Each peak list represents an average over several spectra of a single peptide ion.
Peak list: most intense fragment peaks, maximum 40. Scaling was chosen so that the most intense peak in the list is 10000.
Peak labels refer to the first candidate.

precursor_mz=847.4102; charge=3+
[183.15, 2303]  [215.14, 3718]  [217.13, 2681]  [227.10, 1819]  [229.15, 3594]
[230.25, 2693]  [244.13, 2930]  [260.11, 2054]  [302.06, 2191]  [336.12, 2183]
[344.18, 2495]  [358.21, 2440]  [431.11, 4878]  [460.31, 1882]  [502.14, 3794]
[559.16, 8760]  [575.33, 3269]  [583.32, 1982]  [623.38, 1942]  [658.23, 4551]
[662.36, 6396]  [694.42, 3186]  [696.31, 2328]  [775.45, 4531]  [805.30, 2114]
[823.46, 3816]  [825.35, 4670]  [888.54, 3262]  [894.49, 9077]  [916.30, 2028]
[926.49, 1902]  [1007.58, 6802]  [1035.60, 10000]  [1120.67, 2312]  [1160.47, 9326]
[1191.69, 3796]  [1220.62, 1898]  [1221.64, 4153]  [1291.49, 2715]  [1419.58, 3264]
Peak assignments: 460.31 y4 | 623.38 y5 +Y | 694.42 y6 +A | 823.46 y7 +E | 894.49 y8 +A | 1007.58 y9 +I | 1120.67 y10 +L
Peptide matches:
- MVHNGIEY[+28.9902]GDM[+15.9949]QLIAEAYSLLK | 55%
- M[+15.9949]VHNGIEY[+28.9902]GDMQLIAEAYSLLK | 30%
Localization is not certain.
Organism: Escherichia coli

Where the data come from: Taxonomy: Escherichia coli. Fragment ions were generated by HCD.